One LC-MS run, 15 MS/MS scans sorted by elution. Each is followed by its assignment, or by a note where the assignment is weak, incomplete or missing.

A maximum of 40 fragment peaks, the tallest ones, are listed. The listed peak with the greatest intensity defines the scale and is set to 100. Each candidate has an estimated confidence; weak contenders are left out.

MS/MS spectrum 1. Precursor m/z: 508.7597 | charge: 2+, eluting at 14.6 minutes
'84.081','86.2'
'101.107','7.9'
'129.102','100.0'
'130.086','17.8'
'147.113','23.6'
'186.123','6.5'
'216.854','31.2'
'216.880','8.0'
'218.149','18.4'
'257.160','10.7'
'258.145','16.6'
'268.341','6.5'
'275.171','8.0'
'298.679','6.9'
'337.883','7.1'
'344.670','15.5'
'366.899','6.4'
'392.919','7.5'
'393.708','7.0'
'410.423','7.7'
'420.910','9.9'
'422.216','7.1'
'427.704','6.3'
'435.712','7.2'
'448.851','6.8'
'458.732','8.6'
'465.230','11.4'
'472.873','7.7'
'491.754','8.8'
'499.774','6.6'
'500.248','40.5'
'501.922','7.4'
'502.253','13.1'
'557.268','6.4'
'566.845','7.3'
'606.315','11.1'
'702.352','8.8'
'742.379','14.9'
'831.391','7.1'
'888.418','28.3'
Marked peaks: 147.113 -> y_1 | 218.149 -> y_2 | 702.352 -> y_7 | 831.391 -> y_8 | 888.418 -> y_9 | 186.123 -> b_2 | 557.268 -> b_6 | 435.712 -> b_9 2+ | 129.102 -> y_1-H2O | 130.086 -> y_1-NH3 | 101.107 -> a_1 | 500.248 -> precursor-NH3 2+ | 84.081 -> imm(K-NH3)
Candidates:
1. KGEGGQNQAK	0.98
Matched intensity: 57%
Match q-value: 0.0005
Organism: Mus musculus
Order taken from the database: G4-Q6, N7-Q8

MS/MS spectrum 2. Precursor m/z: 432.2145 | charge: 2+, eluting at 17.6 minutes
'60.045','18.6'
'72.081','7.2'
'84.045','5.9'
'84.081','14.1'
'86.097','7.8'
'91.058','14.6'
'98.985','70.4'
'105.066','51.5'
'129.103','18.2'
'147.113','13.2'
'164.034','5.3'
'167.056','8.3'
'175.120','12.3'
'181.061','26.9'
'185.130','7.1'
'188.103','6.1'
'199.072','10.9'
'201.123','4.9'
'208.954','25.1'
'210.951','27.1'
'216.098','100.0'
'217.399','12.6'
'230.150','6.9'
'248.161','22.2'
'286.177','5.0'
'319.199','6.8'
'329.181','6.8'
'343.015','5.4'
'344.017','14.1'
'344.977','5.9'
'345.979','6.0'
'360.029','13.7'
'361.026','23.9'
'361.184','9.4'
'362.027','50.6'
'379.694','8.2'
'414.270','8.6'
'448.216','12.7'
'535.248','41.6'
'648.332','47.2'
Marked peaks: 175.120 -> y_1 | 361.184 -> y_3 | 448.216 -> y_4 | 535.248 -> y_5 | 648.332 -> y_6 | 216.098 -> b_2 | 329.181 -> b_3 | 379.694 -> y_7-H2O 2+ | 199.072 -> b_2-NH3 | 60.045 -> a_1 | 188.103 -> a_2 | 84.045 -> imm(E-H2O) | 86.097 -> imm(L/I)
Candidates:
1. SQLSSGER	0.99
Matched intensity: 38%
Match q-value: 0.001
Organism: Mus musculus
Order taken from the database: S1-Q2, G6-E7

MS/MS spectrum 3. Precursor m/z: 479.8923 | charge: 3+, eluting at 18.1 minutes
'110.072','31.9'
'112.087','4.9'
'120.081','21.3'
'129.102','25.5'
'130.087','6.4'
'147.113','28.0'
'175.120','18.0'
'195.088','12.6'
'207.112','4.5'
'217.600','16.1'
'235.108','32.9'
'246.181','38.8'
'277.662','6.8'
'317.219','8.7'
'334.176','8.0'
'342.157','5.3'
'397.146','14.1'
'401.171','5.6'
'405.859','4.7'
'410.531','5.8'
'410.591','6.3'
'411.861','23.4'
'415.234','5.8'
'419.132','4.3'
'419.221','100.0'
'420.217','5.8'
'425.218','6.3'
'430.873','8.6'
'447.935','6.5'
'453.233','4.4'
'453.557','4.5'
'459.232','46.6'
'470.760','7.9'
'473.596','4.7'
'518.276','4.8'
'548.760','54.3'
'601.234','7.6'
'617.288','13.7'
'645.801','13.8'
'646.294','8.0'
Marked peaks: 175.120 -> y_1 | 518.276 -> y_4 | 419.221 -> y_6 2+ | 548.760 -> y_9 2+ | 617.288 -> y_10 2+ | 411.861 -> y_10 3+ | 645.801 -> y_11 2+ | 430.873 -> y_11 3+ | 342.157 -> b_3 | 601.234 -> b_6 | 195.088 -> internal-GH | 397.146 -> internal-HGSD | 110.072 -> imm(H) | 112.087 -> imm(R-NH3) | 120.081 -> imm(F)
Candidates:
1. FGHGSDYRQQSR	0.99
Matched intensity: 52%
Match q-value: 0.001
Organism: Mus musculus
Order taken from the database: G4-D6, Y7-R8, Q9-S11

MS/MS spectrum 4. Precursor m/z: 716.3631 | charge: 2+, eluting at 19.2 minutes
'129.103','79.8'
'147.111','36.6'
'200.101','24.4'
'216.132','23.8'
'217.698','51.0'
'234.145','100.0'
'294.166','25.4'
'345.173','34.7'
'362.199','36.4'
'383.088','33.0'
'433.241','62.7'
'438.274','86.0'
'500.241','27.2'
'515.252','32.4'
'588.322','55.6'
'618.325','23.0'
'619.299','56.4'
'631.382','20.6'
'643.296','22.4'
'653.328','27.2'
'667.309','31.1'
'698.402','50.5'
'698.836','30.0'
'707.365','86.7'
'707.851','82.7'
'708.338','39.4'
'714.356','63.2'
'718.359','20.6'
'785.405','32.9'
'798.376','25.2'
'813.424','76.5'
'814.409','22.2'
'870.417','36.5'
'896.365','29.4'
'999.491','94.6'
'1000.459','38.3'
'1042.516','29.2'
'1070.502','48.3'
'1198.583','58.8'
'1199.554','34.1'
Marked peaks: 147.111 -> y_1 | 234.145 -> y_2 | 362.199 -> y_3 | 433.241 -> y_4 | 619.299 -> y_6 | 718.359 -> y_7 | 515.252 -> b_5 | 714.356 -> b_8 | 813.424 -> b_9 | 999.491 -> b_11 | 500.241 -> b_11 2+ | 1070.502 -> b_12 | 1198.583 -> b_13 | 643.296 -> b_14 2+ | 129.103 -> y_1-H2O | 216.132 -> y_2-H2O | 345.173 -> y_3-NH3 | 1042.516 -> a_12 | 707.365 -> precursor-H2O 2+ | 707.851 -> precursor-NH3 2+ | 200.101 -> internal-AQ
Candidates:
1. ARSAEAGAVGEAQSK	0.99
Matched intensity: 61%
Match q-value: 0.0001
Organism: Mus musculus
Order taken from the database: A1-E5, A6-A8, G10-E11

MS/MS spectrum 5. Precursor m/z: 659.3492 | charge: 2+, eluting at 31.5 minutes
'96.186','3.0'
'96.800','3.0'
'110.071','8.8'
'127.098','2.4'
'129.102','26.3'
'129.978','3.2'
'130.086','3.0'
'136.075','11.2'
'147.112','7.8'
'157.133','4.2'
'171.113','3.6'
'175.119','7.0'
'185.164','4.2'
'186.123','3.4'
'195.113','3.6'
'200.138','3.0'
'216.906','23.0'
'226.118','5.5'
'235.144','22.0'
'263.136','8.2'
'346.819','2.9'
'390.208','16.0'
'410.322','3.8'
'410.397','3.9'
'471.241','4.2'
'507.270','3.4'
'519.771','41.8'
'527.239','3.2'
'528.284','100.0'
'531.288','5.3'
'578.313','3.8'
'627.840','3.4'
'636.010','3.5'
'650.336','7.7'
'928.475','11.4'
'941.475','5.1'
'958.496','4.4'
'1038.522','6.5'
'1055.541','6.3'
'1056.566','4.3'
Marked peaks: 175.119 -> y_1 | 390.208 -> y_4 | 958.496 -> y_9 | 1055.541 -> y_10 | 528.284 -> y_10 2+ | 263.136 -> b_2 | 928.475 -> b_8 | 1056.566 -> b_10 | 941.475 -> y_9-NH3 | 471.241 -> y_9-NH3 2+ | 1038.522 -> b_10-H2O | 519.771 -> b_10-H2O 2+ | 235.144 -> a_2 | 650.336 -> precursor-H2O 2+ | 195.113 -> internal-PP | 136.075 -> imm(Y)
Candidates:
1. YVPPSLRDGASR	0.90
Matched intensity: 65%
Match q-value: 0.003
Organism: Mus musculus
Order taken from the database: Y1-V2, P4-D8, G9-A10

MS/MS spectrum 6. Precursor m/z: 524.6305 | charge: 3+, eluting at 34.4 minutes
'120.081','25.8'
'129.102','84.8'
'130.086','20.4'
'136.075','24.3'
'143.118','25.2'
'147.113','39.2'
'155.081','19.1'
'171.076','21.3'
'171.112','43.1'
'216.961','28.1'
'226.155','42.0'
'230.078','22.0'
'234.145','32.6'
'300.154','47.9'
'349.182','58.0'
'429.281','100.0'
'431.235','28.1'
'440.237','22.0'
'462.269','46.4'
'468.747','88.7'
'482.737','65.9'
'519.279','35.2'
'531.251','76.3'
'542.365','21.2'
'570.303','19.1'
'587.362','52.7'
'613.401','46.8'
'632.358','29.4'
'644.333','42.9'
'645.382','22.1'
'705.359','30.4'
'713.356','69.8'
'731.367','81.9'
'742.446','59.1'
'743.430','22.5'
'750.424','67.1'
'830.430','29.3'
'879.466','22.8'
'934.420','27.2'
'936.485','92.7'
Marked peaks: 147.113 -> y_1 | 429.281 -> y_4 | 542.365 -> y_5 | 613.401 -> y_6 | 742.446 -> y_7 | 531.251 -> b_5 | 644.333 -> b_6 | 731.367 -> b_7 | 830.430 -> b_8 | 129.102 -> y_1-H2O | 130.086 -> y_1-NH3 | 713.356 -> b_7-H2O | 300.154 -> internal-VEA
Candidates:
1. RGTTDLSVEALPKGK	0.99
Matched intensity: 42%
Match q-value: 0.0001
Organism: Mus musculus
Order taken from the database: R1-D5, P12-G14

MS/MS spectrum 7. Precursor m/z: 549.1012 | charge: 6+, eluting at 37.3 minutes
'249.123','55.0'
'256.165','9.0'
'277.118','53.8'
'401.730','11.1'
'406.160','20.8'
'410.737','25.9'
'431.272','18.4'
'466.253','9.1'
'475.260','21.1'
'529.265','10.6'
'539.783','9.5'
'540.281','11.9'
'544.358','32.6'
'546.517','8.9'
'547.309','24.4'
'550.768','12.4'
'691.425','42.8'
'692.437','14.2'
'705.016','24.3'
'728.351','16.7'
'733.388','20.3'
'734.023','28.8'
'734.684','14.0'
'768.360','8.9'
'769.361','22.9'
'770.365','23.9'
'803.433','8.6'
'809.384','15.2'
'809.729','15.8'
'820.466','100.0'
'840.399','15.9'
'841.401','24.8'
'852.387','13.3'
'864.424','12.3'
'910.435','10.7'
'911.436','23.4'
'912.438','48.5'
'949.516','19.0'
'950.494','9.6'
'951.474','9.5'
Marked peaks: 547.309 -> y_5 | 733.388 -> y_6 | 864.424 -> y_7 | 734.684 -> y_20 3+ | 852.387 -> b_7 | 951.474 -> b_8 | 809.384 -> b_14 2+ | 705.016 -> b_19 3+ | 734.023 -> b_20 3+
Candidates:
1. NHIRTDDVHAKDNTRPGANSPEMWSEAIK	0.90
Matched intensity: 18%
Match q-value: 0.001
Organism: Mus musculus
Order taken from the database: N1-D7, A10-T14, R15-N19, P21-E22, S25-K29
Probable co-eluting peptide: FEEFLQRK, 2+, precursor 548.79. Ions: 277.118 -> b_2 | 406.160 -> b_3 | 431.272 -> y_3 | 544.358 -> y_4 | 691.425 -> y_5 | 820.466 -> y_6

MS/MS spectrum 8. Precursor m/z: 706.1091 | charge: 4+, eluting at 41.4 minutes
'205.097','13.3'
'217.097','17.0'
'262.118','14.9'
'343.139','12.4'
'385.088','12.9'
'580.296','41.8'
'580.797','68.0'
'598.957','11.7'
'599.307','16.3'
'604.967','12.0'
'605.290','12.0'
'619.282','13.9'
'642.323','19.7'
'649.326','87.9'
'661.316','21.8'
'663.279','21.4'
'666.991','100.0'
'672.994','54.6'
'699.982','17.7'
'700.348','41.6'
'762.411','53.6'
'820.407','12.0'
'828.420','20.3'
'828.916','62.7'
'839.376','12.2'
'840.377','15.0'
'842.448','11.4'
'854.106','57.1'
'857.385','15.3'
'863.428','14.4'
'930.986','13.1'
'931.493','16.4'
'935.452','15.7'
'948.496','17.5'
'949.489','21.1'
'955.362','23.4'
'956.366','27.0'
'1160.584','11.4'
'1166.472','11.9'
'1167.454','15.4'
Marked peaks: 700.348 -> y_6 | 828.420 -> y_7 | 854.106 -> y_23 3+ | 262.118 -> b_2
Candidates:
1. FNPDLSKEHAPIRSSLNSQPPTEEK	0.60

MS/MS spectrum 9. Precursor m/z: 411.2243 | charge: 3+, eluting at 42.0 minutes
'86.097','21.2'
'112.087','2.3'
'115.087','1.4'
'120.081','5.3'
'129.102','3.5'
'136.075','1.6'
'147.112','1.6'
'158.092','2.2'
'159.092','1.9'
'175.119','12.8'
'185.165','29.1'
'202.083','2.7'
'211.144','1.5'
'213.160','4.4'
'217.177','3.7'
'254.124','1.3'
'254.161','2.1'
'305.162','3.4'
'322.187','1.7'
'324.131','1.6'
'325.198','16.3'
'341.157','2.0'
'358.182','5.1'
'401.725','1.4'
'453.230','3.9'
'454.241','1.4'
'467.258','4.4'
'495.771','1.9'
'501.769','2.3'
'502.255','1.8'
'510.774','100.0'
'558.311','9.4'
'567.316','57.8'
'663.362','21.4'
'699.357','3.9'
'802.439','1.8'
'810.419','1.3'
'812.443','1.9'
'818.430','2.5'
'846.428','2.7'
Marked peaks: 147.112 -> y_1 | 810.419 -> y_7 | 454.241 -> y_8 2+ | 254.161 -> b_2 | 325.198 -> b_3 | 129.102 -> y_1-H2O | 305.162 -> b_6-NH3 2+ | 112.087 -> imm(R-NH3) | 120.081 -> imm(F) | 159.092 -> imm(W)
Candidates:
1. RPAPFGSSWVK	0.90
Matched intensity: 11%
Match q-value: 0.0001
Organism: Mus musculus
Order taken from the database: R1-P2, F5-V10

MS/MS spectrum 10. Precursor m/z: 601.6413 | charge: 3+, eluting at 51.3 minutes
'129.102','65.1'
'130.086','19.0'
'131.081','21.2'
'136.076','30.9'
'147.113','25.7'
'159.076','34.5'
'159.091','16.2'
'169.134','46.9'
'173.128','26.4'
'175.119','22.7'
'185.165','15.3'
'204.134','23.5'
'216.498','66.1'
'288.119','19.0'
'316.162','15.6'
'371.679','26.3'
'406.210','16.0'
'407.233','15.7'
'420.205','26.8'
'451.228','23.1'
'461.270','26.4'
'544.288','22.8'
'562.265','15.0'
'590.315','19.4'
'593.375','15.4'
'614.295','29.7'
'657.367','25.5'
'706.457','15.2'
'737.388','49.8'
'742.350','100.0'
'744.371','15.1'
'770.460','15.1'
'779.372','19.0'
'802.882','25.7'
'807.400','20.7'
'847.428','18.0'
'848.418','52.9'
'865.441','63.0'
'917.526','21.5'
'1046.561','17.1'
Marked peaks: 147.113 -> y_1 | 204.134 -> y_2 | 461.270 -> y_5 | 590.315 -> y_6 | 737.388 -> y_7 | 865.441 -> y_8 | 451.228 -> b_4 | 614.295 -> b_5 | 742.350 -> b_6 | 371.679 -> b_6 2+ | 420.205 -> b_7 2+ | 129.102 -> y_1-H2O | 130.086 -> y_1-NH3 | 847.428 -> y_8-H2O | 848.418 -> y_8-NH3 | 136.076 -> imm(Y)
Candidates:
1. LEHAYQPVQFEGSLGK	0.99
Matched intensity: 52%
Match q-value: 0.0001
Organism: Mus musculus
Order taken from the database: L1-A4, G12-L14

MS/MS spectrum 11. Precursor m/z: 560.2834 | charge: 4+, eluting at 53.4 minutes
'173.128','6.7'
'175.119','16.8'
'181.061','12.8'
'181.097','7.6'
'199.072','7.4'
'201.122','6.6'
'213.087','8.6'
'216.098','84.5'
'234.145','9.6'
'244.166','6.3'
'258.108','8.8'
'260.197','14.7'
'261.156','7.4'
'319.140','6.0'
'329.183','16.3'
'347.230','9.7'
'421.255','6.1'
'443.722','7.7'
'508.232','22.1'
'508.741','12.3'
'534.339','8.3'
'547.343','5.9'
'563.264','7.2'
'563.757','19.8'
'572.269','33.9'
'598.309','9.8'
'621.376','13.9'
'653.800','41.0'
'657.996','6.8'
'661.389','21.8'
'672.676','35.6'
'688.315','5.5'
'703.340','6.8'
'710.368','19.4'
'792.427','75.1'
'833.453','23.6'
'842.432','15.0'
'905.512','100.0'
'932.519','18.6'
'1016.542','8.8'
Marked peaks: 175.119 -> y_1 | 443.722 -> y_7 2+ | 572.269 -> y_9 2+ | 653.800 -> y_10 2+ | 703.340 -> y_11 2+ | 421.255 -> b_4 | 534.339 -> b_5 | 621.376 -> b_6 | 833.453 -> b_8 | 932.519 -> b_9 | 563.264 -> y_9-H2O 2+ | 563.757 -> y_9-NH3 2+
Candidates:
1. GILHLSPDVYQEMEASRHR	0.99
Matched intensity: 27%
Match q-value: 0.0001
Organism: Mus musculus
Order taken from the database: G1-H4, P7-D8, Q11-E12, M13-H18
Probable co-eluting peptide: SQIMNSLLSK, 2+, precursor 560.81. Ions: 216.098 -> b_2 | 234.145 -> y_2 | 329.183 -> b_3 | 347.230 -> y_3 | 547.343 -> y_5 | 661.389 -> y_6 | 792.427 -> y_7 | 905.512 -> y_8

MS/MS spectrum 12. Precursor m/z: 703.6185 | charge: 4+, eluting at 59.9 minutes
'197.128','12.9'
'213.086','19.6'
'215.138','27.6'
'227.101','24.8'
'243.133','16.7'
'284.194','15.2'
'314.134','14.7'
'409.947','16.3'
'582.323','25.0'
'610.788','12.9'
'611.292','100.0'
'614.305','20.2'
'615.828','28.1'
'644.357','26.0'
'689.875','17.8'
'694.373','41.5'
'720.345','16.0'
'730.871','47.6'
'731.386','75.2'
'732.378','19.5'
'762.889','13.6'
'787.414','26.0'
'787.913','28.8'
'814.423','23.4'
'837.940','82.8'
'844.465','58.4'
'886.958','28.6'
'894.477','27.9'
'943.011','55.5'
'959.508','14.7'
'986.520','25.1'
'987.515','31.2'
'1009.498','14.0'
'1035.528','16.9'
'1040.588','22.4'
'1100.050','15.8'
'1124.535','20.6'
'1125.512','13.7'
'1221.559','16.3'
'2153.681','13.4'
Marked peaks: 615.828 -> y_11 2+ | 730.871 -> y_13 2+ | 787.414 -> y_14 2+ | 837.940 -> y_15 2+ | 894.477 -> y_16 2+ | 943.011 -> y_17 2+ | 986.520 -> y_18 2+ | 284.194 -> b_3 | 614.305 -> b_6 | 314.134 -> internal-PES | 787.913 -> y_14 2+ isotope
Candidates:
1. AVLESNPESPITITEPYRTLSGHTAK	0.90
Matched intensity: 33%
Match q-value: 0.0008
Organism: Mus musculus
Order taken from the database: A1-L3, E4-N6, P7-E8, T14-E15, P16-K26
Probable co-eluting peptide: TLVNKEEPPKELPPAEPVLSPLEGTK, 4+, precursor 703.89. Ions: 215.138 -> b_2 | 644.357 -> y_6 | 731.386 -> y_7 | 814.423 -> b_7 | 844.465 -> y_8 | 1040.588 -> y_10

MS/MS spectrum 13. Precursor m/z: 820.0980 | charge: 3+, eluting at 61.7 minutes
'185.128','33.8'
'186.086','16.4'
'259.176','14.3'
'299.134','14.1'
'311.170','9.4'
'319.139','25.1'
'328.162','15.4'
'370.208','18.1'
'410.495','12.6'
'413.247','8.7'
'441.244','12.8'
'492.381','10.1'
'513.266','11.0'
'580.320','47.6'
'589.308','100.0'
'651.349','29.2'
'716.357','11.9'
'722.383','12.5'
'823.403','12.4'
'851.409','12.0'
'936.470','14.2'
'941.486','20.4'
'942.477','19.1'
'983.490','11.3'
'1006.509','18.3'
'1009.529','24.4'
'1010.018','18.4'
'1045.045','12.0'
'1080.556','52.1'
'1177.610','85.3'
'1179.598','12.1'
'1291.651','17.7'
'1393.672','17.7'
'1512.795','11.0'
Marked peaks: 580.320 -> y_5 | 651.349 -> y_6 | 722.383 -> y_7 | 983.490 -> y_9 | 1080.556 -> y_10 | 1177.610 -> y_11 | 589.308 -> y_11 2+ | 1291.651 -> y_12 | 1009.529 -> y_19 2+ | 1045.045 -> y_20 2+ | 185.128 -> b_2 | 370.208 -> b_4 | 441.244 -> b_5 | 936.470 -> b_10-NH3 | 413.247 -> a_5 | 186.086 -> internal-GQ | 299.134 -> internal-PSN | 513.266 -> internal-PSNLT
Candidates:
1. AIGQAPSNLTITNPPNFAAPQAHK	0.90
Matched intensity: 68%
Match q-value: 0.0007
Order taken from the database: A1-I2, G3-Q4, P6-T12, N16-F17, P20-K24

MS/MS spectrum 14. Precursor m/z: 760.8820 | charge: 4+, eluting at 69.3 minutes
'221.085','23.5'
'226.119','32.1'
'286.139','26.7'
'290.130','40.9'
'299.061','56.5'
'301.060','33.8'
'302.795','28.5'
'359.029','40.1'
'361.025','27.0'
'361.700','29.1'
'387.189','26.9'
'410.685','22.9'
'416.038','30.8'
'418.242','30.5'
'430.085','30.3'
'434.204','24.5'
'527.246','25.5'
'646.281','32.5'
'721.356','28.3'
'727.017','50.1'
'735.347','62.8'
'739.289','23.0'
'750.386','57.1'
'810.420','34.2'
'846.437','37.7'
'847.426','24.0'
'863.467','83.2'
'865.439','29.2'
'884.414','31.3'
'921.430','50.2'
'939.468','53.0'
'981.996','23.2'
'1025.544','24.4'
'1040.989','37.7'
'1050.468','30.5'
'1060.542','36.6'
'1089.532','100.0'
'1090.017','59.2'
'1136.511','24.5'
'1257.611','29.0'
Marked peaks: 735.347 -> y_6 | 921.430 -> y_7 | 1050.468 -> y_8 | 1040.989 -> y_16 2+ | 1089.532 -> y_17 2+ | 750.386 -> b_7 | 863.467 -> b_8 | 846.437 -> b_15 2+ | 939.468 -> b_16 2+ | 1060.542 -> b_18 2+ | 1257.611 -> y_20-H2O 2+
Candidates:
1. GQSVHQLLPPTYRDVWLEWSDEEKK	0.90
Matched intensity: 39%
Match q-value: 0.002
Organism: Mus musculus
Order taken from the database: G1-L7, P10-V15, S20-K25

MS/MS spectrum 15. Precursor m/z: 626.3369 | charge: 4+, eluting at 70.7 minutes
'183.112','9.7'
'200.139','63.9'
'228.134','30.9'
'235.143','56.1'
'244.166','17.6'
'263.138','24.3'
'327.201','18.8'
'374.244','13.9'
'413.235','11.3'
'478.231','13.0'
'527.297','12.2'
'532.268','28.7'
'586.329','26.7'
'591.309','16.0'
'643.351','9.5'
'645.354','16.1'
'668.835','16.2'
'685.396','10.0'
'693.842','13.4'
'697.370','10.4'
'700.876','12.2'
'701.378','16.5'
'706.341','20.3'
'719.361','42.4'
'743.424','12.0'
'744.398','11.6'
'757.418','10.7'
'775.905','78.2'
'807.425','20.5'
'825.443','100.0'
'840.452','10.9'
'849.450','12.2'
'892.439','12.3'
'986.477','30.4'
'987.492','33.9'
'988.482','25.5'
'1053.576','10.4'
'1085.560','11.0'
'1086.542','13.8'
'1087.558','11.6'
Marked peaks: 244.166 -> y_2 | 478.231 -> y_4 | 591.309 -> y_5 | 706.341 -> y_6 | 892.439 -> y_8 | 700.876 -> b_14 2+ | 757.418 -> b_15 2+ | 327.201 -> y_3-CH4SO | 840.452 -> b_17-H2O 2+ | 701.378 -> b_14 2+ isotope
Candidates:
1. LEGPHLSLKGPGVDLPSVDLSM[Oxidation]PK	0.90
Matched intensity: 16%
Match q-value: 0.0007
Organism: Mus musculus
Order taken from the database: L1-D14, S17-V18, S21-M22, P23-K24

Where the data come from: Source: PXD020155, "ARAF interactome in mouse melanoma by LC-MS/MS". The sample derives from Mus musculus. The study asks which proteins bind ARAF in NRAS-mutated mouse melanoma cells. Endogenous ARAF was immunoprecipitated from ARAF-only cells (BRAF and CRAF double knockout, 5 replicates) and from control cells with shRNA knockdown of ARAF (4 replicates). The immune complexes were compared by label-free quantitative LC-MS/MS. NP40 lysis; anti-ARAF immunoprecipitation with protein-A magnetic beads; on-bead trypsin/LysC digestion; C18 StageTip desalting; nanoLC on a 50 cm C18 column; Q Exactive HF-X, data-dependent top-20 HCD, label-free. Sample conditions: strain: NRAS-mutated mouse melanoma cells; material: cultured melanoma cells; medium: HAM F-12 with 10% fetal bovine serum; extract: anti-ARAF immunoprecipitation, on-bead tryptic digest. Proteins were digested with trypsin. Tandem mass spectra were obtained on Q Exactive HF-X by means of HCD fragmentation.